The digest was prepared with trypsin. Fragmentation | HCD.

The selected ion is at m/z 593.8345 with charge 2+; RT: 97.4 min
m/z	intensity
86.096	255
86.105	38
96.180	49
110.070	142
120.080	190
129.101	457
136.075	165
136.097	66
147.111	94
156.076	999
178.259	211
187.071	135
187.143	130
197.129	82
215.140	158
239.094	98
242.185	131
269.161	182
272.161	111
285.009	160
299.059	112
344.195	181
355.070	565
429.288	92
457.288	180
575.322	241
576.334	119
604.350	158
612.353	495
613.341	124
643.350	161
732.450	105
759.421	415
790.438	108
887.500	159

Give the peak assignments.
- y1, 156.076
- y2, 269.161
- y5, 612.353
- y6, 759.421
- y7, 887.500
- b2, 187.071
- b5, 575.322
- a3, 272.161
- int PV, 197.129
- int IK, 242.185
- immonium L/I, 86.096
- immonium H, 110.070
- immonium F, 120.080

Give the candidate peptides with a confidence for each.
  DAIKFPVFIH (prob. 0.99)

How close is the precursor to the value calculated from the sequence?
We calculate m/z 593.8346, so the error is -0.2 ppm.